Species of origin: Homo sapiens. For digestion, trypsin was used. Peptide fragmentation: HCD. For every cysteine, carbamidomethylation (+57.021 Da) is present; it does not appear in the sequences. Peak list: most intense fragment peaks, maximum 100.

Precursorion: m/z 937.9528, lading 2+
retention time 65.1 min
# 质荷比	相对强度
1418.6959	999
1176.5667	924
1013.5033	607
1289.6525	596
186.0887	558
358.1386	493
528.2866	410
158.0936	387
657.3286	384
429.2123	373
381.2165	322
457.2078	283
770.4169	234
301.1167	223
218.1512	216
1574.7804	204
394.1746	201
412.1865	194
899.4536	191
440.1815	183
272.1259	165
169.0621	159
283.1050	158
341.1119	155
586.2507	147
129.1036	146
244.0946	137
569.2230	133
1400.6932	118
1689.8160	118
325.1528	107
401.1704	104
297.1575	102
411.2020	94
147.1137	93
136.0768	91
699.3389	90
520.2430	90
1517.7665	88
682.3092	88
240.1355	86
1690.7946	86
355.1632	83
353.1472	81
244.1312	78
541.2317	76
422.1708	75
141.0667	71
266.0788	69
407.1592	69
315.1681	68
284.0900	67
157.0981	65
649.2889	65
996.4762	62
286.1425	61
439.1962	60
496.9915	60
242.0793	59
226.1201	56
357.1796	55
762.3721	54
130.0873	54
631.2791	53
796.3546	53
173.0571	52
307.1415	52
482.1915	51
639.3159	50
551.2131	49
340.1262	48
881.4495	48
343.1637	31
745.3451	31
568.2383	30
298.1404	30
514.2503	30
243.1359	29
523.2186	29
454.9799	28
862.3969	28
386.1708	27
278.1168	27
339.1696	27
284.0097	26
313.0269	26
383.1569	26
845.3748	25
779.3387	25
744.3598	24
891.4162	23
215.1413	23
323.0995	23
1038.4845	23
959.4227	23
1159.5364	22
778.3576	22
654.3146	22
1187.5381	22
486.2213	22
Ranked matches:
* NADGVELYNEIEFYAK: secure
Formula: C85H123N19O29
Monoisotopic mass: 1873.8734 Da
Explained intensity: 81%
Bond coverage: 14 of 15
From protein: Putative protein PTGES3L (PTGES3L, E9PB15)
Position in protein: 87-102
Protein's organism: Homo sapiens
What each peak is: y1 = 147.1137 | y2 = 218.1512 | y3 = 381.2165 | y4 = 528.2866 | y5 = 657.3286 | y6 = 770.4169 | y7 = 899.4536 | y8 = 1013.5033 | y9 = 1176.5667 | y10 = 1289.6525 | y11 = 1418.6959 | y12 = 1517.7665 | y13 = 1574.7804 | y14 = 1689.8160 | b2 = 186.0887 | b3 = 301.1167 | b4 = 358.1386 | b5 = 457.2078 | b6 = 586.2507 | b7 = 699.3389 | b8 = 862.3969 | y1-H2O = 129.1036 | y1-NH3 = 130.0873 | y5-H2O = 639.3159 | y7-H2O = 881.4495 | y8-NH3 = 996.4762 | y9-NH3 = 1159.5364 | y11-H2O = 1400.6932 | b2-NH3 = 169.0621 | b3-H2O = 283.1050 | b3-NH3 = 284.0900 | b4-H2O = 340.1262 | b4-NH3 = 341.1119 | b5-H2O = 439.1962 | b5-NH3 = 440.1815 | b6-H2O = 568.2383 | b6-NH3 = 569.2230 | b7-NH3 = 682.3092 | b8-NH3 = 845.3748 | b9-NH3 = 959.4227 | a2 = 158.0936 | a5 = 429.2123 | int. GV = 157.0981 | int. DG = 173.0571 | int. EL-CO = 215.1413 | int. EL = 243.1359 | int. NE = 244.0946 | int. DGV = 272.1259 | int. YN = 278.1168 | int. GVE = 286.1425 | int. NEI-H2O = 339.1696 | int. ADGV = 343.1637 | int. NEI = 357.1796 | int. DGVE = 401.1704 | int. YNE = 407.1592 | int. NEIE = 486.2213 | int. ELYN = 520.2430 | Imm-Y = 136.0768